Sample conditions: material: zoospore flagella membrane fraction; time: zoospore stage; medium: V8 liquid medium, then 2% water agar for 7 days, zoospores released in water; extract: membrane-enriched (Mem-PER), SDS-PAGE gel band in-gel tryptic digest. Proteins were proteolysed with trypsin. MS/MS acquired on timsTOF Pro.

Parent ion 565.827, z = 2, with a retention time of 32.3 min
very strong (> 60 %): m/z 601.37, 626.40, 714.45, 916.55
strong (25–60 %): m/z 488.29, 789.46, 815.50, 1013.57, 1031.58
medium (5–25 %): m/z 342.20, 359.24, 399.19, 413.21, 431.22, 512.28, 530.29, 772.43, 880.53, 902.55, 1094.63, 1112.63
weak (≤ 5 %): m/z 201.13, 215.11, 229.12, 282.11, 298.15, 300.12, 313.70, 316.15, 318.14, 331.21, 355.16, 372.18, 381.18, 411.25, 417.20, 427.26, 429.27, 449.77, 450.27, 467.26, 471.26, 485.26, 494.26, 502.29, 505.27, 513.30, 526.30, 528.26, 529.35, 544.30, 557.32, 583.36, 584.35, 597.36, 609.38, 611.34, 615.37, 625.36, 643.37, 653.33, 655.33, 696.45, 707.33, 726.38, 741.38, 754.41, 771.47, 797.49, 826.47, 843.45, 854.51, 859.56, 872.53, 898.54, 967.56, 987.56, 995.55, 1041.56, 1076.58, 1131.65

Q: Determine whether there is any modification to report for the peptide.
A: No, there is none to report.

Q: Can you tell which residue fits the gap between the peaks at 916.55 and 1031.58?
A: The spacing of 115.03 matches aspartate (D), whose residue mass is 115.03.

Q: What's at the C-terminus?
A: Arginine, written R.

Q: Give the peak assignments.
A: 359.24 is y3 | 488.29 is y4 | 601.37 is y5 | 714.45 is y6 | 815.50 is y7 | 916.55 is y8 | 1031.58 is y9 | 215.11 is b2 | 316.15 is b3 | 417.20 is b4 | 530.29 is b5 | 643.37 is b6 | 843.45 is b8 | 471.26 is y4-NH3 | 583.36 is y5-H2O | 584.35 is y5-NH3 | 696.45 is y6-H2O | 797.49 is y7-H2O | 898.54 is y8-H2O | 449.77 is y8-H2O 2+ | 450.27 is y8-NH3 2+ | 1013.57 is y9-H2O | 399.19 is b4-H2O | 512.28 is b5-H2O | 625.36 is b6-H2O | 754.41 is b7-H2O | 502.29 is a5 | 427.26 is internal-LLEA | 431.22 is internal-DTTL

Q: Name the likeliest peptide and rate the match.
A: VDTTLLEALR
Est. probability: 0.99
Other possibilities: none close

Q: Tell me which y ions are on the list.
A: y3, y4, y5, y6, y7, y8 and y9.